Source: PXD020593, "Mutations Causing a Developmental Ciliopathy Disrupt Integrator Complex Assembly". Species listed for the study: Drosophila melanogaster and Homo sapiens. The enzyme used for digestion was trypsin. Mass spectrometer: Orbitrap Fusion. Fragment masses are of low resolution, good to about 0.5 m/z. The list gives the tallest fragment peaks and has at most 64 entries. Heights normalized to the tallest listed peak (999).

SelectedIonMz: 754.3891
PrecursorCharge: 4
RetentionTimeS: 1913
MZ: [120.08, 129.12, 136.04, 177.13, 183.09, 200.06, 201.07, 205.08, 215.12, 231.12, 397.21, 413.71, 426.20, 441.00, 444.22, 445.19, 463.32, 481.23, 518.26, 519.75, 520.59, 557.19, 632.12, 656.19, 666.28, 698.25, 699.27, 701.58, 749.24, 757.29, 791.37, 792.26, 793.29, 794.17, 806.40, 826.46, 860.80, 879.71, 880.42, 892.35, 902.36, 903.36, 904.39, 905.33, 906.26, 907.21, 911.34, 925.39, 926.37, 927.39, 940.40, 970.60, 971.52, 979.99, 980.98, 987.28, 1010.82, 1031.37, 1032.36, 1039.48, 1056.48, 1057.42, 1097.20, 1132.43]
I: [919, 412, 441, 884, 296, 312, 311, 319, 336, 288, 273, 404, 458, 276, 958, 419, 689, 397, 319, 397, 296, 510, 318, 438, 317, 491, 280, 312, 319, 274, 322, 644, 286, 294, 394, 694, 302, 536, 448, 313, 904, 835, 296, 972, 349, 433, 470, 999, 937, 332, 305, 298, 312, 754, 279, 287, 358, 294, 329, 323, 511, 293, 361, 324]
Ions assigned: b9 925.39 | y7 905.33 | y17++ 979.99 | b8 826.46 | b9++ 463.32 | y6 792.26 | b10 1056.48 | b8++ 413.71 | y7 isotope 906.26 | y4 518.26 | y5 632.12 | b2 200.06 | b2-NH3 183.09 | b10 isotope 1057.42 | y6 isotope 793.29
Candidates:
  KATLQIGNVMPLSQMPEGTIIC[Carbamidomethyl]NLEEK (strong)
Theoretical neutral mass: 3013.5287 Da